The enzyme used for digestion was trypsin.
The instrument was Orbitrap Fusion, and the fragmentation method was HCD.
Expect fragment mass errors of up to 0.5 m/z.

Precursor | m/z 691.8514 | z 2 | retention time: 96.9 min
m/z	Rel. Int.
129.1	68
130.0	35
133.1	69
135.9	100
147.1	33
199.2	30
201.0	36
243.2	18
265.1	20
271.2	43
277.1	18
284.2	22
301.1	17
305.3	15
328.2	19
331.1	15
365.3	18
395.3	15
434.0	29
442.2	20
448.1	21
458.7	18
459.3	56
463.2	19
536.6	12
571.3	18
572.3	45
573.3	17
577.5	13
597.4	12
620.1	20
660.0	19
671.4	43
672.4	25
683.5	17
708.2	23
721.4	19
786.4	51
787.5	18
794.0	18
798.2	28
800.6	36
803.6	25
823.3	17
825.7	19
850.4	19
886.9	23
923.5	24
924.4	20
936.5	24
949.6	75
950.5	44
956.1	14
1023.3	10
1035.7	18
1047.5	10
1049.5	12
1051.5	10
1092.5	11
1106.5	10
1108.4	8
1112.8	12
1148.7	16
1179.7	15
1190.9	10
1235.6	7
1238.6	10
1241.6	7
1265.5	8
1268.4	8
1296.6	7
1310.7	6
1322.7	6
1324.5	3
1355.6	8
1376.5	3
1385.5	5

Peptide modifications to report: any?
Yes, report acetylation on the N-terminus.

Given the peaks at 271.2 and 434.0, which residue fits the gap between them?
Delta = 162.8; match: tyrosine (Y) (residue mass 163.1).

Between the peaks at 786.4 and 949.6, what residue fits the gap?
The difference is 163.2, which corresponds to tyrosine (Y), residue mass 163.1.

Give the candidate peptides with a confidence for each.
[Acetyl]-VEYYDVLGVQR
Conf.: 99%

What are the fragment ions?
[(135.9, "Y immonium"), (949.6, "y8"), (459.3, "y4"), (786.4, "y7"), (572.3, "y5"), (950.5, "y8 isotope"), (271.2, "b2"), (671.4, "y6"), (434.0, "b3"), (672.4, "y6 isotope"), (442.2, "y4-17"), (243.2, "a2"), (787.5, "y7 isotope"), (573.3, "y5 isotope"), (1112.8, "y9"), (597.4, "b4"), (1241.6, "y10")]

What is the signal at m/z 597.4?
You are looking at b4 at m/z 597.4, which corresponds to the first 4 residues (VEYY), charge 1+.

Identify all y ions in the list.
y4, y5, y6, y7, y8, y9 and y10.

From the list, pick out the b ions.
b2, b3 and b4.

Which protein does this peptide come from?
DnaJ homolog subfamily B member 6-B (dnajb6-b, Q5XGU5), residues 2 to 12 (other genes whose proteins hold it: 1).